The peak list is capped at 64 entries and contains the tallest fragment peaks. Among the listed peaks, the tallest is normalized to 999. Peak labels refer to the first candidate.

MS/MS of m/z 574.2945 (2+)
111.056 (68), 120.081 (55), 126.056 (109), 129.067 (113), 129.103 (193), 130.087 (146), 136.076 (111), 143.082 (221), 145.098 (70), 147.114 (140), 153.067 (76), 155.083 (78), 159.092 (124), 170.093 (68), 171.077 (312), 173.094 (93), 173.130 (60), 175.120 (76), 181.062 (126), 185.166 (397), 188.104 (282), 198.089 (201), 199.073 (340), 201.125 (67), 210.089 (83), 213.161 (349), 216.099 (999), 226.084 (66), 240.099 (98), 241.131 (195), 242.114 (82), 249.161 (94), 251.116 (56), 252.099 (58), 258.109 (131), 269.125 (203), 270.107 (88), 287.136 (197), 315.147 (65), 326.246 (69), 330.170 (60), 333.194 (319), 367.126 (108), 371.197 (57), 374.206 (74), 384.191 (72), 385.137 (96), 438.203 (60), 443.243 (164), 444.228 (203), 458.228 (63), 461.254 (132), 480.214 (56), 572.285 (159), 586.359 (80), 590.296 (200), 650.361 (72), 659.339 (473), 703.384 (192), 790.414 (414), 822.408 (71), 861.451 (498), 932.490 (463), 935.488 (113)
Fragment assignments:
* 129.103 = y1-H2O
* 130.087 = y1-NH3
* 143.082 = int AA
* 145.098 = int TA-CO
* 147.114 = y1
* 155.083 = int TA-H2O
* 159.092 = W immonium
* 173.094 = int TA
* 173.130 = int SL-CO
* 188.104 = a2
* 198.089 = b2-H2O
* 199.073 = b2-NH3
* 201.125 = int SL
* 216.099 = b2
* 258.109 = int Q[+0.9840]Q
* 269.125 = b3-H2O
* 270.107 = b3-NH3
* 287.136 = b3
* 315.147 = int QW
* 330.170 = int SLQ[+0.9840]
* 333.194 = y2
* 371.197 = int LQ[+0.9840]Q
* 443.243 = y3-H2O
* 444.228 = y3-NH3
* 458.228 = int SLQ[+0.9840]Q
* 461.254 = y3
* 572.285 = y4-H2O
* 590.296 = y4
* 703.384 = y5
* 790.414 = y6
* 861.451 = y7
* 932.490 = y8
Possible peptides:
* NTAASLQ[+0.9840]QWK (confidence 99%)
PTMs: deamidation on Q7; Molecular formula: C50H78N14O17; Calculated mass: 1146.5669 Da; Intensity explained: 63%; Bonds covered: 8 of 9; Organism: Homo sapiens

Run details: Species of origin: Homo sapiens. Cleavage enzyme: trypsin. Acquired with HCD fragmentation.